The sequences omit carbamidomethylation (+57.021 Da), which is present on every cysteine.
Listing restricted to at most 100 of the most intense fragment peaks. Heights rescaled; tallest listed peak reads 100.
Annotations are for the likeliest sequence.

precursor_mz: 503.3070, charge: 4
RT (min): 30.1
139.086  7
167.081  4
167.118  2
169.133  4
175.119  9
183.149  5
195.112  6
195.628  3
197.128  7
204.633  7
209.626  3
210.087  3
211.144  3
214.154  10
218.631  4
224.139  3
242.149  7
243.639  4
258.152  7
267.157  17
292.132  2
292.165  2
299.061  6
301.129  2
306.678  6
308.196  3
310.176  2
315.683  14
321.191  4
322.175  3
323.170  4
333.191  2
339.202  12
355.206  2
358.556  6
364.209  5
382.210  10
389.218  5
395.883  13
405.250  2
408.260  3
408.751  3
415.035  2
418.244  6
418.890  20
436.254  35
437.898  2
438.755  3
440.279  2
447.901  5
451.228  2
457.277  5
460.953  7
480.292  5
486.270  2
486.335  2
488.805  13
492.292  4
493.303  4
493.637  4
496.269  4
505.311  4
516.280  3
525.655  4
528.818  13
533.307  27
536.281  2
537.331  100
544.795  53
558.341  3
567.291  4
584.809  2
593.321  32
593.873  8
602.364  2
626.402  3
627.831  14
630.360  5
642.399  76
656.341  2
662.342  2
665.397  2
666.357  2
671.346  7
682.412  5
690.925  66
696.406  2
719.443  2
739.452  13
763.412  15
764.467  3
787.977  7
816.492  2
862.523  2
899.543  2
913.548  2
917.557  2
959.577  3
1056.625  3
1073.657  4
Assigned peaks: 167.118 -> internal PP-CO; 175.119 -> y1; 183.149 -> internal LP-CO; 195.112 -> internal PP; 211.144 -> internal LP; 214.154 -> a2; 224.139 -> b2-H2O; 242.149 -> b2; 292.165 -> internal PPP; 308.196 -> internal LPP; 321.191 -> b3-H2O; 322.175 -> b3-NH3; 339.202 -> b3; 358.556 -> y9³⁺; 389.218 -> internal PPPP; 405.250 -> internal LPPP; 408.260 -> a4; 418.244 -> b4-H2O; 436.254 -> b4; 440.279 -> y7²⁺; 460.953 -> y12³⁺; 480.292 -> y8-NH3²⁺; 486.270 -> internal PPPPP; 488.805 -> y8²⁺; 493.303 -> y13³⁺; 493.637 -> y13³⁺ iso1; 505.311 -> a5; 516.280 -> b5-NH3; 525.655 -> y14³⁺; 528.818 -> y9-NH3²⁺; 533.307 -> b5; 537.331 -> y9²⁺; 593.873 -> y10²⁺; 602.364 -> a6; 626.402 -> y5; 630.360 -> b6; 642.399 -> y11²⁺; 682.412 -> y12-NH3²⁺; 690.925 -> y12²⁺; 739.452 -> y13²⁺; 787.977 -> y14²⁺; 862.523 -> y7-NH3; 959.577 -> y8-NH3; 1056.625 -> y9-NH3; 1073.657 -> y9
Suggested sequence: QLPPPPPPIPPPRPLIQR
Confidence in the match: 0.99
Modified residues: none
Molecular formula: C96H156N26O21
Theoretical neutral mass: 2009.1938 Da
Explained intensity: 60%
Bonds covered: 12 of 17
Taxon: Homo sapiens

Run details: Species sampled: Homo sapiens. Conditions of this sample: strain: HEK293T; material: cells. Proteolysis: trypsin. Fragmentation was carried out by HCD.